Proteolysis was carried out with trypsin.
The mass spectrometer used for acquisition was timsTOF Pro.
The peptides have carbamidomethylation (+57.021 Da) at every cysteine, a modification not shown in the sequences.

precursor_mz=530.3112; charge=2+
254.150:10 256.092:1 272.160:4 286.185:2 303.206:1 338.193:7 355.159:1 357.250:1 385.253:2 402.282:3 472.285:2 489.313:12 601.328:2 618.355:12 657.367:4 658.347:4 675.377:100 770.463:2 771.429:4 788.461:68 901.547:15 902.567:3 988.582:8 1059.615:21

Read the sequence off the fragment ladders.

Precursor m/z = 530.3112, charge = 2+, neutral mass = 1058.608 Da.

y ions: C-terminus first, starting mass water plus a proton (19.018):
y? 402.282: +383.264 = a gap that this step does not resolve
y? 489.313: +87.031 = S
y? 618.355: +129.042 = E
y? 675.377: +57.022 = G
y? 788.461: +113.084 = L/I
y? 901.547: +113.086 = L/I
y? 988.582: +87.035 = S
Remaining mass between the last y ion and MH+: 71.03 = A

These steps get as far as ASLLGES<gap 383.264>, leaving the gaps open. I and L are not distinguished.

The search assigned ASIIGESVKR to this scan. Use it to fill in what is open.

383.264 Da is VKR, whose residues add up to 383.264.
The peptide's calculated mass is 1058.608 Da.

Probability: 0.99
Peak labels: {"402.28": "y3", "489.31": "y4", "618.36": "y5", "675.38": "y6", "338.19": "y6^2", "788.46": "y7", "901.55": "y8", "988.58": "y9", "272.16": "b3", "286.19": "y2-NH3", "385.25": "y3-NH3", "472.29": "y4-NH3", "601.33": "y5-NH3", "657.37": "y6-H2O", "771.43": "y7-NH3", "254.15": "b3-H2O", "1059.62": "precursor"}